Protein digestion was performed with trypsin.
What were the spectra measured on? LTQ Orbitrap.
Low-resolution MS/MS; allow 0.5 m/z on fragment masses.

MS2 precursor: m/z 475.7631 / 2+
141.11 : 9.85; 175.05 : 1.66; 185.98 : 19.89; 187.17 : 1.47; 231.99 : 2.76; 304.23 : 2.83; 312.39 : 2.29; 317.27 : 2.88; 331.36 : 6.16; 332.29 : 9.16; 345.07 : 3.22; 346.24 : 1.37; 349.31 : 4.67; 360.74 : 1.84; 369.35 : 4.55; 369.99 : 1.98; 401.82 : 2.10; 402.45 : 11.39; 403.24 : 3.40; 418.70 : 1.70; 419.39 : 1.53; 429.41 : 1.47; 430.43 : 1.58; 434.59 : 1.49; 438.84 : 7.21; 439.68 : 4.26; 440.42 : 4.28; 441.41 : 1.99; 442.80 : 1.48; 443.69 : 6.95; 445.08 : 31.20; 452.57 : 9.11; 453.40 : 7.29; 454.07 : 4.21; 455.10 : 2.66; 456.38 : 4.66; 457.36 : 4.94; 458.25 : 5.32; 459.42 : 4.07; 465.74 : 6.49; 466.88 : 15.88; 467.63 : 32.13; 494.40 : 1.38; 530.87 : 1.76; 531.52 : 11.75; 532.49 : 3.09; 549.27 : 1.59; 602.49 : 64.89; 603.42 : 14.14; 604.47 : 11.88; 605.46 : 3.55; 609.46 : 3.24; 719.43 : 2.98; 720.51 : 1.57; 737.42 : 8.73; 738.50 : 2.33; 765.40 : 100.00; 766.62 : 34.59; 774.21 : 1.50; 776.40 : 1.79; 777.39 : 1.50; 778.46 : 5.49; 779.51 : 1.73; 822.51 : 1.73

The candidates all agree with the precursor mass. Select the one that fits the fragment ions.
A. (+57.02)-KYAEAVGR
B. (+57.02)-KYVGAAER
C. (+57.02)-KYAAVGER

Answer: A
b and y ions with a match: 12 for A, 7 for B and 9 for C.

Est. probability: 85%
Fragment matches:
m/z 185.98: b1
m/z 332.29: b2-NH3
m/z 349.31: b2
m/z 402.45: y4
m/z 466.88: precursor-H2O++
m/z 531.52: y5
m/z 602.49: y6
m/z 719.43: b6
m/z 720.51: b6 13C
m/z 765.40: y7